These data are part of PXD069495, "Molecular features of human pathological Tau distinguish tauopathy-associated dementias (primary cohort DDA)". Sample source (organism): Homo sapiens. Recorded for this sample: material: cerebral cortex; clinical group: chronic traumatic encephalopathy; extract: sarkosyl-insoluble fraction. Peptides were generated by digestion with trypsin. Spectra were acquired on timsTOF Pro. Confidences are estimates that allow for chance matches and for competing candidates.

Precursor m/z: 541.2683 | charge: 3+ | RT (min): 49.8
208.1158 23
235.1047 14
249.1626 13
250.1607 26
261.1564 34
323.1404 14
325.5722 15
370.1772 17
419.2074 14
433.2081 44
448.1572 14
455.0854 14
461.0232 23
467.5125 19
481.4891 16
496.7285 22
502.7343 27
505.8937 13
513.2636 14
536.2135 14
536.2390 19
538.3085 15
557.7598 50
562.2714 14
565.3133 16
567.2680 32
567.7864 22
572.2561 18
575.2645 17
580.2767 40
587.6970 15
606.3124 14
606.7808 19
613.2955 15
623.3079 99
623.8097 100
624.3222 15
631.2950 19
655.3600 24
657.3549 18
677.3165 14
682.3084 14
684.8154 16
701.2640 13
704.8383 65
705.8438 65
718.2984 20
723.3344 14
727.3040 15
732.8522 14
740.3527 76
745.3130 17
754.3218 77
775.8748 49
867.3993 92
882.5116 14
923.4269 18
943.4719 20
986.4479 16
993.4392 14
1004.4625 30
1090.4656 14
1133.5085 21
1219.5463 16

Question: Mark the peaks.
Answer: 261.1564 y2 +NK | 433.2081 y4 +GD | 580.2767 y5 +F | 754.3218 y6 +C[Propionamide] | 867.3993 y7 +L | 1004.4625 y8 +H | 502.7343 y8²⁺ | 623.3079 y10²⁺ +LQ | 704.8383 y11²⁺ +Y | 740.3527 y12²⁺ +A | 775.8748 y13²⁺ +A | 623.8097 b11²⁺ | 562.2714 y5-H2O | 986.4479 y8-H2O | 557.7598 y9-H2O²⁺

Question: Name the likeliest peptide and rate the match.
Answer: AAAYLQHLC[Propionamide]FGDNK (0.99)

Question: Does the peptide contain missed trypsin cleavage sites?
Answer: No missed sites.

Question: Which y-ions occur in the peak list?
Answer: y2, y4, y5, y6, y7, y8, y10, y11, y12 and y13.

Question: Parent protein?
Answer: Catenin delta-2 (CTNND2, Q9UQB3), residues 570 to 583; number of other genes with the same peptide: 1.